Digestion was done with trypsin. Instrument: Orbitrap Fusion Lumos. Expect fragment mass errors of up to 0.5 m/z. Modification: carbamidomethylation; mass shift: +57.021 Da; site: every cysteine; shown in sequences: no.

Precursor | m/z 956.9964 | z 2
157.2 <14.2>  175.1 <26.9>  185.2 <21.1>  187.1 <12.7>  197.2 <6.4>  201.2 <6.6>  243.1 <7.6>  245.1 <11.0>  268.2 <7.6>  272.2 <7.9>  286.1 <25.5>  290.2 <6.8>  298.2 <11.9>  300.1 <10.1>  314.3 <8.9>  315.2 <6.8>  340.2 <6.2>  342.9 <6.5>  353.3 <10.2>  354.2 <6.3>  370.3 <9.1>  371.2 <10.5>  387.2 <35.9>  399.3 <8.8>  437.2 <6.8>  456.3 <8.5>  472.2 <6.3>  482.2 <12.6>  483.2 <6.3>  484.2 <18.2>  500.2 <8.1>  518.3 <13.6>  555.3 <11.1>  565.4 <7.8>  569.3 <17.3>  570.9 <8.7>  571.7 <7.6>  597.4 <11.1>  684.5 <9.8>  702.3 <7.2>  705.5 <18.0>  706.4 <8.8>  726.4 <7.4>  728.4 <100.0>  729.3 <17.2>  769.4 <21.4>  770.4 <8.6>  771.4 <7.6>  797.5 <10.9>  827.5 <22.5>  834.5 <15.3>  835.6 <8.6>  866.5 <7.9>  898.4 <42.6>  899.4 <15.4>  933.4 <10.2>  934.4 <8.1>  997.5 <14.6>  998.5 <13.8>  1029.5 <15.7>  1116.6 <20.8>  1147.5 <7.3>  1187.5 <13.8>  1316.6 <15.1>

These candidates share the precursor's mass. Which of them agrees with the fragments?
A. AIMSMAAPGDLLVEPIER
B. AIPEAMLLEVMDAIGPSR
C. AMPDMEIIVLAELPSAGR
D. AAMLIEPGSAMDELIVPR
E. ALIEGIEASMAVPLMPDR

E; ALIEGIEASMAVPLMPDR. Matched b and y ions by option: 3 for A, 5 for B, 4 for C, 11 for D and 17 for E.

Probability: 0.99
Peak labels: {"a2": 157.2, "y1": 175.1, "b2": 185.2, "y2-H2O": 272.2, "y2": 290.2, "b3": 298.2, "y3": 387.2, "a4": 399.3, "a5": 456.3, "b5": 484.2, "y4-H2O": 500.2, "y4": 518.3, "a6": 569.3, "b6": 597.4, "b7": 726.4, "y6": 728.4, "y6 M+1": 729.3, "a8": 769.4, "b8": 797.5, "y7": 827.5, "b9-H2O": 866.5, "y8": 898.4, "y8 M+1": 899.4, "b10-H2O": 997.5, "y9": 1029.5, "y10": 1116.6, "y11": 1187.5, "y12": 1316.6}